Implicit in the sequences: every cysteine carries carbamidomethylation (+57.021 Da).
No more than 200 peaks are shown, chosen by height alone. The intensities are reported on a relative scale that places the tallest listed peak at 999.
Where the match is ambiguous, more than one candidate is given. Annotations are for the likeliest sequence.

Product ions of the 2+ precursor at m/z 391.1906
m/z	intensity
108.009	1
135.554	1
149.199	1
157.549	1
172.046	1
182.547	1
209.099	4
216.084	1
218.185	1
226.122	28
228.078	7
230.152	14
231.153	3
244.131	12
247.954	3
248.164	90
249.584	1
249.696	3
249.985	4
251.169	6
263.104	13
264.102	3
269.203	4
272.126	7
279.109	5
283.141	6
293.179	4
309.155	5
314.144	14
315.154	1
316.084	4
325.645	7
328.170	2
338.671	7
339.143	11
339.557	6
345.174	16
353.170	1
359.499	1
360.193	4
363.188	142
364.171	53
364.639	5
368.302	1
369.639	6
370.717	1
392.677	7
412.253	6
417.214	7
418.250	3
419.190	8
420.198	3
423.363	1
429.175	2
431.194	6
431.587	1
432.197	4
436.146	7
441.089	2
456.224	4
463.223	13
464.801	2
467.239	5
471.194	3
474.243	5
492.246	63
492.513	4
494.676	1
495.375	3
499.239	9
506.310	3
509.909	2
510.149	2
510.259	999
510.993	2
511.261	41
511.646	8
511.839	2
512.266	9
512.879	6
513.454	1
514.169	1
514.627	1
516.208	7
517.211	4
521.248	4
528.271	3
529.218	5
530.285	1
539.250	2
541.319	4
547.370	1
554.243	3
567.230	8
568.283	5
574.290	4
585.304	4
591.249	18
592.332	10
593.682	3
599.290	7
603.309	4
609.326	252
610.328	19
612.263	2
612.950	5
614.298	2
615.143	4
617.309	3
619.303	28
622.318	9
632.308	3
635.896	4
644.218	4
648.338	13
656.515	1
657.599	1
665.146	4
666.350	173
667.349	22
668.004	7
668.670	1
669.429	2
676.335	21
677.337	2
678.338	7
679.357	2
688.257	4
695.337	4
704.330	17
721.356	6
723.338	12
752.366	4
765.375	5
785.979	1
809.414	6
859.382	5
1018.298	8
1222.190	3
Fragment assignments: y2 +TK at 248.16, y3 +D at 363.19, y4 +F at 510.26, y5 +V at 609.33, y6 +G at 666.35, b3 +DGV at 272.13, b4 +F at 419.19, y2-18 at 230.15, y3-18 at 345.17, y4-18 at 492.25, y6-18 at 648.34, b5-18 at 516.21, a3 at 244.13, int(FD) at 263.10, int(VFDT) at 463.22, y2-18 iso1 at 231.15, y4 iso1 at 511.26, y4 iso2 at 512.27, b5-18 iso1 at 517.21, y5 iso1 at 610.33, y6 iso1 at 667.35
Interpretation: DGVFDTK
How sure: high, 99%
Alternative assignments: -
PTMs: none
Formula: C34H52N8O13
Explained intensity: 76%
Backbone bonds with an ion: 5 of 6
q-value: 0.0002
Residues whose order the peaks leave open: T6-K7

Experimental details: The sample was prepared from Phytophthora nicotianae. Recorded for this sample: material: zoospore flagella membrane fraction; time: zoospore stage; medium: V8 liquid medium, then 2% water agar for 7 days, zoospores released in water; extract: membrane-enriched (Mem-PER), SDS-PAGE gel band in-gel tryptic digest. Proteins were cut into peptides with trypsin. For these measurements the instrument was timsTOF Pro.